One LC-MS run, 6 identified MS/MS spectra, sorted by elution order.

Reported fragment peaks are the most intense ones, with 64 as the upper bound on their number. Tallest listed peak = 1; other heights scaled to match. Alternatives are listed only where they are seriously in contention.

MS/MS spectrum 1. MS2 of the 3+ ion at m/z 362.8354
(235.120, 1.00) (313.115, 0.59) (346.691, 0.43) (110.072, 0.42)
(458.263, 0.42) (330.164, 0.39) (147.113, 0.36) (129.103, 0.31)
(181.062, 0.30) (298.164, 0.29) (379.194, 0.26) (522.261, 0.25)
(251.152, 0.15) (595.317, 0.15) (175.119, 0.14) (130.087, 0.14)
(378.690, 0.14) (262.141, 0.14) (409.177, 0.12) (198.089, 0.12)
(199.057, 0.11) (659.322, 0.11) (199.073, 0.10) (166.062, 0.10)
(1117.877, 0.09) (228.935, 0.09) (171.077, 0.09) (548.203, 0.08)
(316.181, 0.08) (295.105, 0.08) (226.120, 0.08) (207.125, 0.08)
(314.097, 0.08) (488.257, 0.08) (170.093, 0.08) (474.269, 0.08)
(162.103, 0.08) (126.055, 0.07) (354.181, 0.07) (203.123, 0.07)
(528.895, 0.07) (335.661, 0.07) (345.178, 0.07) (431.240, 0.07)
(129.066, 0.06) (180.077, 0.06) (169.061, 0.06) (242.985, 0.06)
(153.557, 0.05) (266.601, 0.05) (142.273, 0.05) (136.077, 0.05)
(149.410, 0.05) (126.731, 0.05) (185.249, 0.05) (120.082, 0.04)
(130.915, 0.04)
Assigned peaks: {"immonium H": 110.072, "y1-18": 129.103, "y1-17": 130.087, "y1": 147.113, "b2-18": 198.089, "b2-17": 199.073, "y2": 262.141, "y5-64^2": 298.164, "b3-18": 313.115, "b3-17": 314.097, "y5^2": 330.164, "y3-64": 345.178, "y6-64^2": 346.691, "y6^2": 378.690, "y3": 409.177, "y4-64": 458.263, "y4": 522.261, "y5": 659.322}
Potential peptides: {"QSDPHLM(+15.99)DK": "confident, 99%"}
Mods: oxidation on M7 | Theoretical neutral mass: 1085.4812 Da | Intensity explained: 51% | Observed mass: 1085.484 Da

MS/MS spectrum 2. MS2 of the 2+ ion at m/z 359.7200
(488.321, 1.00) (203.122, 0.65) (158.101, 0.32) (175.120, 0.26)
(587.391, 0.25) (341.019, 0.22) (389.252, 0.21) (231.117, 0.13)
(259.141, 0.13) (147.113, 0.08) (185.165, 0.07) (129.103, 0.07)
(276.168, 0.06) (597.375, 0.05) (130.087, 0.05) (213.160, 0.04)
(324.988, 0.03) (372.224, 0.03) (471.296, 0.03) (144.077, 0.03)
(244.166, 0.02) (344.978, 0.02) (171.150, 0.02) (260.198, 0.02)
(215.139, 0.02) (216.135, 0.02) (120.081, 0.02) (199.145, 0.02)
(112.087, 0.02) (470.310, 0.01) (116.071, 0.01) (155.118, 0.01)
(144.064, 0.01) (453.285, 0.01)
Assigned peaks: {"immonium R-17": 112.087, "internal-VV-28": 171.150, "y1": 175.120, "internal-VL-28": 185.165, "internal-VV": 199.145, "a2": 203.122, "internal-VL": 213.160, "internal-LT": 215.139, "b2": 231.117, "y2-17": 259.141, "y2": 276.168, "y3-17": 372.224, "y3": 389.252, "y4-18": 470.310, "y4-17": 471.296, "y4": 488.321, "y5": 587.391}
Potential peptides: {"MVVLTR": "confident, 99%"}
Mods: none | Theoretical neutral mass: 717.4207 Da | Intensity explained: 75% | Observed mass: 717.425 Da

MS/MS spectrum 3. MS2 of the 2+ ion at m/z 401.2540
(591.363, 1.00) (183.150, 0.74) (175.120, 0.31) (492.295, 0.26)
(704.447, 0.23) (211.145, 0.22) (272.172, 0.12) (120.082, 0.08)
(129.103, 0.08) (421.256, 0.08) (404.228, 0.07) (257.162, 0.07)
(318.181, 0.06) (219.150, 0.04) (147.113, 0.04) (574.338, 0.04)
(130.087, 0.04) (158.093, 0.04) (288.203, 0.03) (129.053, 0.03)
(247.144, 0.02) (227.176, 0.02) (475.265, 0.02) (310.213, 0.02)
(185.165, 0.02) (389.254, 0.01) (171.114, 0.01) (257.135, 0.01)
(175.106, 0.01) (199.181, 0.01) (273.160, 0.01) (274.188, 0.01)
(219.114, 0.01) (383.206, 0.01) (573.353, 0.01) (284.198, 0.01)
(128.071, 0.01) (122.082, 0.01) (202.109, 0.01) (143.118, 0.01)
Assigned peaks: {"immonium F": 120.082, "internal-VA-28": 143.118, "y1-17": 158.093, "internal-VA": 171.114, "y1": 175.120, "a2": 183.150, "b2": 211.145, "internal-AF": 219.114, "internal-FV-28": 219.150, "internal-FV": 247.144, "y2-17": 257.162, "y2": 274.188, "internal-IVA": 284.198, "b3": 310.213, "internal-VAF": 318.181, "y3-17": 404.228, "y3": 421.256, "y4-17": 475.265, "y4": 492.295, "y5-17": 574.338, "y5": 591.363, "y6": 704.447}
Potential peptides: {"PIVAFVR": "confident, 99%"}
Mods: none | Theoretical neutral mass: 800.4909 Da | Intensity explained: 87% | Observed mass: 800.493 Da

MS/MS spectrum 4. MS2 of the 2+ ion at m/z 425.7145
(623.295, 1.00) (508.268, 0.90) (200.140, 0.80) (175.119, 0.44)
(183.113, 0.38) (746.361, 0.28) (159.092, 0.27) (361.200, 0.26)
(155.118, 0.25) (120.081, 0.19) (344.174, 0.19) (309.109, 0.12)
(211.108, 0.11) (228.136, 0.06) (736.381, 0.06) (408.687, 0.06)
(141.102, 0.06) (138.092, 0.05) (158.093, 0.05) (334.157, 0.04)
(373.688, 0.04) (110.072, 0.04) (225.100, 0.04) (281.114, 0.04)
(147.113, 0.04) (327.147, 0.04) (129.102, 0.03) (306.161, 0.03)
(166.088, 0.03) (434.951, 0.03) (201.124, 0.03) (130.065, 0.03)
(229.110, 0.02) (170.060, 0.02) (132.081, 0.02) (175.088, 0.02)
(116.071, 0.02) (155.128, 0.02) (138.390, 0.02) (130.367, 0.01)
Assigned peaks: {"immonium F": 120.081, "y1-17": 158.093, "immonium W": 159.092, "y1": 175.119, "a2": 200.140, "b2-17": 211.108, "b2": 228.136, "internal-FW-28": 306.161, "internal-FW": 334.157, "y2-17": 344.174, "y2": 361.200, "y3": 508.268, "y4": 623.295, "y5": 736.381}
Potential peptides: {"NLDFWR": "confident, 99%"}
Mods: none | Theoretical neutral mass: 849.4133 Da | Intensity explained: 72% | Observed mass: 849.414 Da

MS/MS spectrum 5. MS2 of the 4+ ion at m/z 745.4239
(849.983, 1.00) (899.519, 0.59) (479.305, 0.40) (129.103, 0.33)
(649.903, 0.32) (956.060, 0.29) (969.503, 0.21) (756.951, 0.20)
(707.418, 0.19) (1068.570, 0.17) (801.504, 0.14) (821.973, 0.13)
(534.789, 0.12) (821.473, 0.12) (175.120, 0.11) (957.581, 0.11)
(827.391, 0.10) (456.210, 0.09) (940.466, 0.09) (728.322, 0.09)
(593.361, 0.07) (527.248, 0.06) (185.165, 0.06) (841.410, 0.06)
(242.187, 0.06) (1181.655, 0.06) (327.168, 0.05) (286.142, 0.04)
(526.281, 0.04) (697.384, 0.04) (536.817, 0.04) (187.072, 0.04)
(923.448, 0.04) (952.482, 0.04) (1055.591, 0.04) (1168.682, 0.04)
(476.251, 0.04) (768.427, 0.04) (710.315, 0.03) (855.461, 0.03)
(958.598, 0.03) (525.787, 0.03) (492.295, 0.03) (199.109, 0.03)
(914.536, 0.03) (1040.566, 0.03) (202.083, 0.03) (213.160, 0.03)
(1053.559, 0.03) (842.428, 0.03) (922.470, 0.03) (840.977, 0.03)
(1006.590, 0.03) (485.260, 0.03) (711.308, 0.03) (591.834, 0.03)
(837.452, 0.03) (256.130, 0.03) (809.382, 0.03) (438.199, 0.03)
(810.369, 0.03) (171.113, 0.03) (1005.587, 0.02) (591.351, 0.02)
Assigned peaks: {"internal-VA": 171.113, "y1": 175.120, "internal-VL-28": 185.165, "internal-GE": 187.072, "internal-PT": 199.109, "internal-SN": 202.083, "internal-VL": 213.160, "b2": 242.187, "internal-PTG": 256.130, "internal-VGE": 286.142, "internal-PTGA": 327.168, "internal-PTGAE": 456.210, "b10-18^2": 476.251, "y8^2": 479.305, "b10^2": 485.260, "y4": 492.295, "b11-18^2": 525.787, "b11-17^2": 526.281, "internal-PTGAEA": 527.248, "b11^2": 534.789, "y9^2": 536.817, "y10^2": 593.361, "y11^2": 649.903, "b7": 697.384, "y12^2": 707.418, "y13^2": 756.951, "b8": 768.427, "y7": 801.504, "y14^2": 821.473, "y14^2+i": 821.973, "b9-18": 837.452, "y15-18^2": 840.977, "y15^2": 849.983, "b9": 855.461, "y16^2": 899.519, "b10-17": 952.482, "y17^2": 956.060, "b10": 969.503, "y18^2": 1005.587, "b11": 1068.570, "y10-17": 1168.682, "b12": 1181.655}
Potential peptides: {"KIPTGAEASNVLVGEVDILDRPIVAFVR": "confident, 99%"}
Mods: none | Theoretical neutral mass: 2977.6601 Da | Intensity explained: 81% | Observed mass: 2977.666 Da

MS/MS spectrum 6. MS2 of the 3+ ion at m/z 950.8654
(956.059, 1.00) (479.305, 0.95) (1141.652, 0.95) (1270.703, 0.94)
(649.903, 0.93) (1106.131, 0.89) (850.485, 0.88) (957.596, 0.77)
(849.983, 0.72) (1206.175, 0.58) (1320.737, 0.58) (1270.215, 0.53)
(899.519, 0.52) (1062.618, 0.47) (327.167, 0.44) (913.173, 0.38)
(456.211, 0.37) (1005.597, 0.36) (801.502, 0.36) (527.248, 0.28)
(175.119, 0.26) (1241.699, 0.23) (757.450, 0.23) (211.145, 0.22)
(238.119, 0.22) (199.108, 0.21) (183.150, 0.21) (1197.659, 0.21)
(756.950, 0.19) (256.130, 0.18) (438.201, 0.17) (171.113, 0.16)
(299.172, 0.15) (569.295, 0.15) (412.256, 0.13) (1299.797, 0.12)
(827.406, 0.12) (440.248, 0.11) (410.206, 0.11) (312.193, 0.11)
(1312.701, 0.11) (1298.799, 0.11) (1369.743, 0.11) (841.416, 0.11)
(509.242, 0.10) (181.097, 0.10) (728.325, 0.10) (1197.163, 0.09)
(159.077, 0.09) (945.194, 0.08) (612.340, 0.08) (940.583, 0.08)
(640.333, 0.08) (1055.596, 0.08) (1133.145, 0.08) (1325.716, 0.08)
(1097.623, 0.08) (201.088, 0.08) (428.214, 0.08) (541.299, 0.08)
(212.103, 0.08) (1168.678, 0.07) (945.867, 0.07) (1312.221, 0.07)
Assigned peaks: {"internal-TG": 159.077, "internal-VA": 171.113, "y1": 175.119, "internal-PT-18": 181.097, "a2": 183.150, "internal-PT": 199.108, "internal-AE": 201.088, "b2": 211.145, "internal-PTG-18": 238.119, "internal-PTG": 256.130, "b3": 312.193, "internal-PTGA": 327.167, "a5": 412.256, "b5": 440.248, "internal-PTGAE": 456.211, "y8^2": 479.305, "internal-PTGAEA": 527.248, "a6": 541.299, "b6": 569.295, "a7": 612.340, "b7": 640.333, "y11^2": 649.903, "y13^2": 756.950, "y13^2+i": 757.450, "y7": 801.502, "b9": 841.416, "y15^2": 849.983, "y15^2+i": 850.485, "y16^2": 899.519, "y26^3": 913.173, "y8-17": 940.583, "prec-17^3": 945.194, "y17^2": 956.059, "y8": 957.596, "y18^2": 1005.597, "y9-17": 1055.596, "y19^2": 1062.618, "y20-17^2": 1097.623, "y20^2": 1106.131, "y21-17^2": 1133.145, "y21^2": 1141.652, "y10-17": 1168.678, "y22-18^2": 1197.163, "y22-17^2": 1197.659, "y22^2": 1206.175, "y23^2": 1241.699, "y11": 1298.799, "y11+i": 1299.797, "y25-17^2": 1312.221, "y25^2": 1320.737}
Potential peptides: {"IPTGAEASNVLVGEVDILDRPIVAFVR": "confident, 99%"}
Mods: none | Theoretical neutral mass: 2849.5651 Da | Intensity explained: 85% | Observed mass: 2849.574 Da

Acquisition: The specimen is from Homo sapiens. Protein cleavage by trypsin. Fragmentation mode: HCD.